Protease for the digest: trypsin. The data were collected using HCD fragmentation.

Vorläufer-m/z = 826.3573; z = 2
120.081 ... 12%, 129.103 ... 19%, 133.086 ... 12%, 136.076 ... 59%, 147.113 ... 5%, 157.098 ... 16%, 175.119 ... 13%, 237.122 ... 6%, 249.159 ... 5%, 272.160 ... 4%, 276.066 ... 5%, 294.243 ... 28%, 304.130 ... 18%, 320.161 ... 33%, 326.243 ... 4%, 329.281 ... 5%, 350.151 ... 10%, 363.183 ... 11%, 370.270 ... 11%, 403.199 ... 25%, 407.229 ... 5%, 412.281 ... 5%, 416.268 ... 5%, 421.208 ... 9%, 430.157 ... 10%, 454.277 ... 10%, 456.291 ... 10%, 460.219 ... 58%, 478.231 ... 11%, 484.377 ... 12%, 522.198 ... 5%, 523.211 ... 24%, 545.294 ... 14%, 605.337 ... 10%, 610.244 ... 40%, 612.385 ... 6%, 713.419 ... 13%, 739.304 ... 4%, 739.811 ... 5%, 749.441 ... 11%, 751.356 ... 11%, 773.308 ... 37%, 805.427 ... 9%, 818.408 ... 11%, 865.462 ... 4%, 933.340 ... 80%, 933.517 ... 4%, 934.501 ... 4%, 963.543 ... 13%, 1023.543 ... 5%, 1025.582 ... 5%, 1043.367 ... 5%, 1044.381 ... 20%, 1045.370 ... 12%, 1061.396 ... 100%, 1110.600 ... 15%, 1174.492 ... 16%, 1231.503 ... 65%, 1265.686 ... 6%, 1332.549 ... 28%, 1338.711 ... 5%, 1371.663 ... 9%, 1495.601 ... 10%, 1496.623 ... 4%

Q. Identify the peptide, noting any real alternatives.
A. [+43.0058]-LYTGIQC[+57.0215]YSC[+57.0215]GMR (confidence 0.99)

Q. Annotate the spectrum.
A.
129.103	a1
136.076	imm(Y)
157.098	b1
175.119	y1
272.160	internal TGI
320.161	b2
363.183	y3
403.199	b3-H2O
421.208	b3
460.219	b4-H2O
478.231	b4
522.198	y8-H2O++
523.211	y4
610.244	y5
739.304	y12-H2O++
739.811	y12-H2O++ isotope
773.308	y6
933.340	y7
1061.396	y8
1231.503	y10
1332.549	y11
1495.601	y12

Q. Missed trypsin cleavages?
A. None.